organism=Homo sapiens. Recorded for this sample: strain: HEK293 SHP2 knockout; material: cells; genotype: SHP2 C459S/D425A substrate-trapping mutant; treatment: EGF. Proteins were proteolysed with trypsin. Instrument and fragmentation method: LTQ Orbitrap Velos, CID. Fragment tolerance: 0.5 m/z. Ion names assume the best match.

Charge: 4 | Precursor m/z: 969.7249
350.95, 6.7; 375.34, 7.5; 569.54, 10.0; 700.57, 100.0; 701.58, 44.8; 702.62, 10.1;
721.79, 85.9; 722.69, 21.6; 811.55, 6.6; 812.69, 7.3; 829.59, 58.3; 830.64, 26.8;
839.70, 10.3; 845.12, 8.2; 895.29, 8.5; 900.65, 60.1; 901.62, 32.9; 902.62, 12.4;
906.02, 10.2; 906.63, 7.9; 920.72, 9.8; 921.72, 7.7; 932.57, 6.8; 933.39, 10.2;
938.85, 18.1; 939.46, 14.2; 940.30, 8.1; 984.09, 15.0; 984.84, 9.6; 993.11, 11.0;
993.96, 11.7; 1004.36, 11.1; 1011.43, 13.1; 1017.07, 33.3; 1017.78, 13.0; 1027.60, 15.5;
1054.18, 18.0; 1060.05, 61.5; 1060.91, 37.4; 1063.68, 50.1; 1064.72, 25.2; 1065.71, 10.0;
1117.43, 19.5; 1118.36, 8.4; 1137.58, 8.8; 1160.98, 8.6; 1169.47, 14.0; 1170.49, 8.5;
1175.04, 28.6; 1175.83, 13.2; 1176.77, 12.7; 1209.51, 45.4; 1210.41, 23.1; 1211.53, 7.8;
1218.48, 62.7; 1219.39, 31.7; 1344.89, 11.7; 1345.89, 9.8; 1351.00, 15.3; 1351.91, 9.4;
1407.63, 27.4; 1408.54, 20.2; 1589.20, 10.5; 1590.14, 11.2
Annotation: 350.95 -> y6++, 375.34 -> y3, 569.54 -> b11++, 700.57 -> y6, 701.58 -> y6 isotope, 721.79 -> y13++, 829.59 -> y7, 830.64 -> y7 isotope, 845.12 -> b24+++, 900.65 -> y8, 901.62 -> y8 isotope, 938.85 -> b27+++, 939.46 -> b18++, 993.11 -> b28+++, 1004.36 -> b19++, 1063.68 -> y9, 1064.72 -> y9 isotope, 1117.43 -> b21++, 1137.58 -> b11, 1175.04 -> b22++ or y33+++, 1218.48 -> b23++, 1344.89 -> y12, 1345.89 -> y12 isotope, 1351.00 -> b26++, 1407.63 -> b27++, 1589.20 -> b30++
Ranking:
1. SHEGEVAEGKLPS[Phospho]PPGPQELLDSPPALYAEPLDSLR, probability 0.85
2. S[Phospho]HEGEVAEGKLPSPPGPQELLDSPPALYAEPLDSLR, probability 0.05
Precursor mass error: +1.0 ppm | Taxon: Homo sapiens | Order not shown by the fragments: S1-L11, P12-Q18, D22-S23, P25-A26, P31-D33, S34-R36